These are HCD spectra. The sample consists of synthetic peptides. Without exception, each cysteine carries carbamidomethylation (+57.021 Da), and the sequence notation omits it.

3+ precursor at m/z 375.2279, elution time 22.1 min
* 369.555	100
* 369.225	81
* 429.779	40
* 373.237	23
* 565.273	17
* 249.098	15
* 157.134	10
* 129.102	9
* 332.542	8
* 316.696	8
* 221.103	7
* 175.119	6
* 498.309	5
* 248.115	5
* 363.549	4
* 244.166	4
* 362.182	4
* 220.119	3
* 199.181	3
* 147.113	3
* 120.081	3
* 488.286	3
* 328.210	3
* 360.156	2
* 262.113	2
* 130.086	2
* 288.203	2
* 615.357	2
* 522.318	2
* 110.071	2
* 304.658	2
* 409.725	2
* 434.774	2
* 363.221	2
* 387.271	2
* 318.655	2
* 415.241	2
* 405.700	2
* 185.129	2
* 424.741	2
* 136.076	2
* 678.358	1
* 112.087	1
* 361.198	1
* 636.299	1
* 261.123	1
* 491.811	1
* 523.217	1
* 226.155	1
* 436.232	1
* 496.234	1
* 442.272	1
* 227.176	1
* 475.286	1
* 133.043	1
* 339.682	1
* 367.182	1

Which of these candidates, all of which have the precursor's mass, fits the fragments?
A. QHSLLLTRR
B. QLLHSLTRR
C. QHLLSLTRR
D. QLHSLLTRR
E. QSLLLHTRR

C, namely QHLLSLTRR.

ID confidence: 0.99
Assigned peaks: [(369.555, "precursor-NH3^3"), (369.225, "precursor-H2O^3"), (429.779, "y7^2"), (373.237, "y6^2"), (249.098, "b2-NH3"), (332.542, "y8^3"), (316.696, "y5^2"), (175.119, "y1"), (498.309, "y8^2"), (248.115, "b2-H2O"), (362.182, "b3-NH3"), (199.181, "LL-CO internal"), (615.357, "y5-NH3"), (110.071, "immonium H"), (415.241, "y3-NH3"), (112.087, "immonium R-NH3"), (361.198, "b3-H2O"), (227.176, "LL internal"), (475.286, "b8^2")]